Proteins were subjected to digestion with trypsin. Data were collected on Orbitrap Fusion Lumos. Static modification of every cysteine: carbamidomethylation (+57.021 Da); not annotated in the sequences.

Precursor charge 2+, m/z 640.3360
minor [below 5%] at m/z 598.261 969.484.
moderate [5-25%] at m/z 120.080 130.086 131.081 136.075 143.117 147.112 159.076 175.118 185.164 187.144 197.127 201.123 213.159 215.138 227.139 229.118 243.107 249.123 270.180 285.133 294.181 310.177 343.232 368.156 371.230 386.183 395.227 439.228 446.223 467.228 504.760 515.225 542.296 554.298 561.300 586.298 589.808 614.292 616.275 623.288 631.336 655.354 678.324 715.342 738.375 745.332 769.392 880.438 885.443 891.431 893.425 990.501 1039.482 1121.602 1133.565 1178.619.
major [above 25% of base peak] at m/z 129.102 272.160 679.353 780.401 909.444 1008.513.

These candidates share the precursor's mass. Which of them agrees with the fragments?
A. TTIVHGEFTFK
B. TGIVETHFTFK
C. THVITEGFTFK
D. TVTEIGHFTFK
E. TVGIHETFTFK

B, that is, TGIVETHFTFK.

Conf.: 99%
Peak assignments: F immonium 120.080 | y1-H2O 129.102 | y1-NH3 130.086 | a2 131.081 | y1 147.112 | b2 159.076 | int(IV-CO) 185.164 | int(VE-CO) 201.123 | int(IV) 213.159 | int(VE) 229.118 | int(FT) 249.123 | int(GIV) 270.180 | b3 272.160 | int(HF) 285.133 | y2 294.181 | a4 343.232 | int(ETH) 368.156 | b4 371.230 | int(THF) 386.183 | y3 395.227 | y7-H2O++ 446.223 | y8++ 504.760 | int(ETHF) 515.225 | y4 542.296 | y9++ 561.300 | y10++ 589.808 | p-H2O++ 631.336 | y5 679.353 | b7 738.375 | y6 780.401 | b8 885.443 | y7-H2O 891.431 | y7 909.444 | y8-H2O 990.501 | y8 1008.513 | y9 1121.602 | b10 1133.565 | y10 1178.619